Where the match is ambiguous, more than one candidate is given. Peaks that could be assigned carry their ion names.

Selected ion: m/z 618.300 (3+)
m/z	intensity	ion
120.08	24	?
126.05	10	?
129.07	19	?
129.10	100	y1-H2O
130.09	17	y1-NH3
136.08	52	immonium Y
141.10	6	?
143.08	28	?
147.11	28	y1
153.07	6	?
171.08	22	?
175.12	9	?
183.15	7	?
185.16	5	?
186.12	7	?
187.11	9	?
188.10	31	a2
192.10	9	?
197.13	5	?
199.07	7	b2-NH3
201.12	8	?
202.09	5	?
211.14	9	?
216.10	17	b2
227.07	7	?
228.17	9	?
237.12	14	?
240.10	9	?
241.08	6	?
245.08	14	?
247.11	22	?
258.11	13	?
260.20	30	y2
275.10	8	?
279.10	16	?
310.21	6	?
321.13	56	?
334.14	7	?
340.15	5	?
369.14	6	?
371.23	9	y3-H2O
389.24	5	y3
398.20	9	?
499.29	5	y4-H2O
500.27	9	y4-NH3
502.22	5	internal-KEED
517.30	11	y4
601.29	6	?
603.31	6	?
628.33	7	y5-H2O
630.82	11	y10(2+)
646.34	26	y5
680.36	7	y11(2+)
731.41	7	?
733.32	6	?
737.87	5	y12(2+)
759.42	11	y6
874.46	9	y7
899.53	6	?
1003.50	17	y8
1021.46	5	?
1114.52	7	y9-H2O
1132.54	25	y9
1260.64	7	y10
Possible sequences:
1) NTYDVKEEDIEQELK - near certain, 99%
Modifications: none | Elemental formula: C79H125N19O32 | Bond coverage: 13 of 14 | Order not fixed by the main ion series: N1-T2

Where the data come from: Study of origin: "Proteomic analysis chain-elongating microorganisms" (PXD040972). The sample: organism: Clostridium kluyveri-dominated enrichment culture; material: cell pellet; medium: mineral medium. Digestion protease: trypsin. Acquisition: HCD on Q Exactive.